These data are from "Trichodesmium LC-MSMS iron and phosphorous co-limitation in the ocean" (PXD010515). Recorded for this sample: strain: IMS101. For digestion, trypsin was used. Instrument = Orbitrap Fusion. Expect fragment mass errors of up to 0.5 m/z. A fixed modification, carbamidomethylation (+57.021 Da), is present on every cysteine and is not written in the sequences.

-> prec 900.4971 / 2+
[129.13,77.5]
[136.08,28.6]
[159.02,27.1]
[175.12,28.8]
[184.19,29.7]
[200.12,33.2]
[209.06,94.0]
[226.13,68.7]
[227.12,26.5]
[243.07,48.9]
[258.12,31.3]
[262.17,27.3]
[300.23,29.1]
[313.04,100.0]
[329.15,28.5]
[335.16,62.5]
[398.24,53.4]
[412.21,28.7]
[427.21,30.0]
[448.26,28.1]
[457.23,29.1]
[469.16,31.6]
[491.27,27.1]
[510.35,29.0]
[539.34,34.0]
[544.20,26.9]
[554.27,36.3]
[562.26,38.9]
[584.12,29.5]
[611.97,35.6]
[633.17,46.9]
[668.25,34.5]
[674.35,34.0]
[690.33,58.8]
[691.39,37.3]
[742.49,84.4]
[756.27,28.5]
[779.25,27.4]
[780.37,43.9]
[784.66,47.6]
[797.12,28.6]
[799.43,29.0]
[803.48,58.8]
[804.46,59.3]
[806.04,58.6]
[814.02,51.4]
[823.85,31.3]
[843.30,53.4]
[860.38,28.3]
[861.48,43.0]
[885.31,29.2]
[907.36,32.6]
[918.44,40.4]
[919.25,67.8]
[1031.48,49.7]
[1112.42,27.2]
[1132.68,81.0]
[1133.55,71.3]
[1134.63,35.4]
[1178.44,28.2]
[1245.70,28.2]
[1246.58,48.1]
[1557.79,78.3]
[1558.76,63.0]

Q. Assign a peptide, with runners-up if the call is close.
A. NKPSQLTLDLGANLSTK
Estimated confidence: 0.99

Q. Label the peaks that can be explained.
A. y3 at 335.16, y4 at 448.26, y5 at 562.26, y6 at 633.17, y7 at 690.33, y8 at 803.48, y9 at 918.44, y10 at 1031.48, y11 at 1132.68, y12 at 1245.70, y15 at 1557.79, y15++ at 779.25, b2 at 243.07, b4 at 427.21, b6 at 668.25, y1-H2O at 129.13, y5-H2O at 544.20, b2-NH3 at 226.13, y11 isotope at 1133.55, y15 isotope at 1558.76

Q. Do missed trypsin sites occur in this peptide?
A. Zero missed sites.